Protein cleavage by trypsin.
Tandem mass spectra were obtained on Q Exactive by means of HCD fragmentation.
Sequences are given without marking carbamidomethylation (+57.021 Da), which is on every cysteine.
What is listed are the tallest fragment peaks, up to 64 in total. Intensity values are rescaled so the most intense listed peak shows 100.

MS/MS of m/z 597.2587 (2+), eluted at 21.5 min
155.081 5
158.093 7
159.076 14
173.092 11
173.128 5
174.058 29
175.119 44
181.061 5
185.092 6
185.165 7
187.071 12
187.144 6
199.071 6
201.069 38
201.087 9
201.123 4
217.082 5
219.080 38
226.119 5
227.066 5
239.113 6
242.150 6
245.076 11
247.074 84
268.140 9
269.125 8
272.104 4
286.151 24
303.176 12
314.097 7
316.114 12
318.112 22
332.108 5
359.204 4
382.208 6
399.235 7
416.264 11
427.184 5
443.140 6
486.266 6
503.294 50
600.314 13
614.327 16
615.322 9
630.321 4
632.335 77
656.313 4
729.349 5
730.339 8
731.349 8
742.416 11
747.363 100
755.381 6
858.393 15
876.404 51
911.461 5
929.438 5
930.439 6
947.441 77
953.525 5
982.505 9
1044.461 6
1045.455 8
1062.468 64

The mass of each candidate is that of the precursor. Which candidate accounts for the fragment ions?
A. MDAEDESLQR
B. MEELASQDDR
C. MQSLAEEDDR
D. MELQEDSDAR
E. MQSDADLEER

Candidate A: MDAEDESLQR. The b and y ions that match come to 11 for A, 2 for B, 2 for C, 2 for D and 2 for E.

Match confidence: very high, 99%
What each peak is:
- y1 +R, 175.119
- y2 +Q, 303.176
- y3 +L, 416.264
- y4 +S, 503.294
- y5 +E, 632.335
- y6 +D, 747.363
- y7 +E, 876.404
- y8 +A, 947.441
- y9 +D, 1062.468
- b2 +MD, 247.074
- b3 +A, 318.112
- y1-NH3, 158.093
- y2-NH3, 286.151
- y3-NH3, 399.235
- y4-NH3, 486.266
- y5-H2O, 614.327
- y6-H2O, 729.349
- y6-NH3, 730.339
- y7-H2O, 858.393
- y8-H2O, 929.438
- y9-H2O, 1044.461
- a2, 219.080
- int(DA-CO), 159.076
- int(AE-CO), 173.092
- int(SL-CO), 173.128
- int(DA), 187.071
- int(ES-H2O), 199.071
- int(AE), 201.087
- int(SL), 201.123
- int(ES), 217.082
- int(ED-H2O), 227.066
- int(LQ), 242.150
- int(ED), 245.076
- int(DES-H2O), 314.097
- int(DAE), 316.114
- int(DES), 332.108